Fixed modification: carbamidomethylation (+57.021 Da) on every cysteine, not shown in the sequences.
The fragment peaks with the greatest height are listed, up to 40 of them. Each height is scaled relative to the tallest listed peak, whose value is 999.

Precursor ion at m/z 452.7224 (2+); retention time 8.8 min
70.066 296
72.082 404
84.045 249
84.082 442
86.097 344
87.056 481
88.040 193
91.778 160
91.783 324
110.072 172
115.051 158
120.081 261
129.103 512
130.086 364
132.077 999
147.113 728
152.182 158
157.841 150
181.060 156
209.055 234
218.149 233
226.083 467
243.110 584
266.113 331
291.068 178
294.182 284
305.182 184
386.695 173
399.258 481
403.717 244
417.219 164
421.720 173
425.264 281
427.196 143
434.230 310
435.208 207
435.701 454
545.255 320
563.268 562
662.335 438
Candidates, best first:
- NQVEESAK (99%)
Mods: none; Monoisotopic mass: 903.4298 Da; Mass error: +0.5 ppm; Bonds covered: 6 of 7; Protein: Sarcolemmal membrane-associated protein (Slmap, Q3URD3); Protein positions: 553-560; Observed mass: 903.430 Da; Order not shown by the fragments: N1-Q2
What each peak is: 72.08 is V immonium | 84.05 is E-H2O immonium | 84.08 is K-NH3 immonium | 87.06 is a1 | 129.10 is y1-H2O | 130.09 is y1-NH3 | 147.11 is y1 | 218.15 is y2 | 226.08 is b2-NH3 | 243.11 is b2 | 305.18 is y3 | 386.70 is y7-H2O^2 | 434.23 is y4 | 545.26 is y5-H2O | 563.27 is y5 | 662.34 is y6

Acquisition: The sample was prepared from Mus musculus. Conditions of this sample: material: retina; genotype: Pde6b rd10 homozygous; health: retinitis pigmentosa model; time: postnatal day 38; setting: dark rearing to postnatal day 28, then cyclic light rearing for 9 days; sex: male. Proteins were cut into peptides with trypsin. Mass spectrometer: Q Exactive. Fragmentation method: HCD.